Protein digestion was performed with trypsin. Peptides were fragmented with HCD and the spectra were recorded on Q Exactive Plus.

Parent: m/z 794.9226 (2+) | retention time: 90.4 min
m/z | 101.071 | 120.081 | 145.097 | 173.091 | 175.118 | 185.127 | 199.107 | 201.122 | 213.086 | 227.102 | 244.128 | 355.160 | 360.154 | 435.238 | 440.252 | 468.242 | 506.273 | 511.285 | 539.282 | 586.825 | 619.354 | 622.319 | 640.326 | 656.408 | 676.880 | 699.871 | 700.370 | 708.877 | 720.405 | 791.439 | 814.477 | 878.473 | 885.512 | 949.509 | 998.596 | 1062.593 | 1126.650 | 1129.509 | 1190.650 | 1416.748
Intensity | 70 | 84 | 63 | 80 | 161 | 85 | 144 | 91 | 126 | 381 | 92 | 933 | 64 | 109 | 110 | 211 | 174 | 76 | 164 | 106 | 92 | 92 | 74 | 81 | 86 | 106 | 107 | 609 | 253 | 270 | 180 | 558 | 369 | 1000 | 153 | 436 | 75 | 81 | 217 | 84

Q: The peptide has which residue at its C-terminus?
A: Arginine (R)

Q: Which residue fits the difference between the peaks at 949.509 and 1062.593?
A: The observed gap, 113.084, agrees with the residue mass of leucine or isoleucine (L/I), 113.084.

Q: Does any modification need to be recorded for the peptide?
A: Yes. Reportable: oxidation on M13.

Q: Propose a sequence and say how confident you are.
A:
#1 ATPEQIASATLAM[Oxidation]LR (prob. 0.99)

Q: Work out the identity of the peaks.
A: 101.07 -> imm Q, 145.10 -> a2, 173.09 -> b2, 175.12 -> y1, 185.13 -> internal IA, 199.11 -> internal TP, 227.10 -> internal PE, 355.16 -> internal PEQ, 435.24 -> y3, 468.24 -> internal PEQI, 506.27 -> y4, 539.28 -> internal PEQIA, 586.83 -> y11-H2O++, 619.35 -> y5, 622.32 -> b6-H2O, 640.33 -> b6, 656.41 -> y6-CH4SO, 676.88 -> y13-CH4SO++, 699.87 -> y13-H2O++, 700.37 -> y13-NH3++, 708.88 -> y13++, 720.41 -> y6, 791.44 -> y7, 814.48 -> y8-CH4SO, 878.47 -> y8, 885.51 -> y9-CH4SO, 949.51 -> y9, 998.60 -> y10-CH4SO, 1062.59 -> y10, 1126.65 -> y11-CH4SO, 1190.65 -> y11, 1416.75 -> y13

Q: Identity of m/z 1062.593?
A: That's y10 at m/z 1062.593, in other words the last 10 residues (IASATLAMLR), charge 1+.